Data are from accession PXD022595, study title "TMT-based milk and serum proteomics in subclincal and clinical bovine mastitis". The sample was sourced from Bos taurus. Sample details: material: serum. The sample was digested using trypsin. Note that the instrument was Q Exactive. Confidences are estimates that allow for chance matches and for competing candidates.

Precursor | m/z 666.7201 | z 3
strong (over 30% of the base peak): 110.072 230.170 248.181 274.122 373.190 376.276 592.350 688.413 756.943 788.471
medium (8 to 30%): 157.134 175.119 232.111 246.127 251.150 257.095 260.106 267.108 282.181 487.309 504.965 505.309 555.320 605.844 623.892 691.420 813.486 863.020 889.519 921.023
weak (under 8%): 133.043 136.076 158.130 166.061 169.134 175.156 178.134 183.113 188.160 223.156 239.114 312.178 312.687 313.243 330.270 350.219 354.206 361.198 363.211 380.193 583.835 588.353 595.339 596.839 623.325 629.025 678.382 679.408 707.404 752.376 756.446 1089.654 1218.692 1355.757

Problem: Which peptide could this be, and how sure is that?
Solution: LC(+57.02)VLHEK(+229.16)TPVSEK(+229.16)
Probability: 0.99

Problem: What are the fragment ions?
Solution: immonium H at 110.07, immonium C(cam) at 133.04, internal LH-CO at 223.16, tag ion at 230.17, internal C(+57.02)V-CO at 232.11, internal HE-CO at 239.11, a2 at 246.13, internal LH at 251.15, internal C(+57.02)V at 260.11, internal HE at 267.11, b2 at 274.12, internal VLH at 350.22, b3 at 373.19, y1 at 376.28, internal LHE at 380.19, y2-H2O at 487.31, b7(2+) at 555.32, internal EK(+229.16)T at 588.35, y3 at 592.35, b8-H2O(2+) at 596.84, b8(2+) at 605.84, y7(2+) at 623.89, y12(3+) at 629.03, y8-H2O(2+) at 679.41, y8(2+) at 688.41, y4 at 691.42, b6 at 752.38, y9(2+) at 756.94, y5 at 788.47, y10(2+) at 813.49, y11(2+) at 863.02, y6 at 889.52